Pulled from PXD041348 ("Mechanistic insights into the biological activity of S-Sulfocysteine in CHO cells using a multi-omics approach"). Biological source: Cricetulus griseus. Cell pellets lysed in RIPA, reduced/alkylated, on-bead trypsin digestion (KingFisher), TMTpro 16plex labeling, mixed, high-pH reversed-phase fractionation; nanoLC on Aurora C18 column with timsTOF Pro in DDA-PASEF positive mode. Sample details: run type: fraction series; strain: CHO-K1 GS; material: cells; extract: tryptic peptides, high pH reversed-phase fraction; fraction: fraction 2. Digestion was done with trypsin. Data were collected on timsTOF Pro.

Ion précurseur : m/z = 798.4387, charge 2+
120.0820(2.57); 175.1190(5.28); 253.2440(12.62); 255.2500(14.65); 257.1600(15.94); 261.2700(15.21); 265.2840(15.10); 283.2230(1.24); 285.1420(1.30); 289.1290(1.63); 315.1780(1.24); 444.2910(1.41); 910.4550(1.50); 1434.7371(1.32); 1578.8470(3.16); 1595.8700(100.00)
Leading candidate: (tmtpro)-NFSGAELEGLVR (probable, 90%)
Mods: a TMTpro tag on the N-terminus; Elemental formula: C64[13C]7H115N17[15N]2O22; Precursor error: -0.7 ppm; Cleavages seen: 3 of 11
Matched peaks: 175.1190: y1 +R | 444.2910: y4 +GLV | 910.4550: b6 | 257.1600: y2-17 | 1595.8700: p | 120.0820: immonium F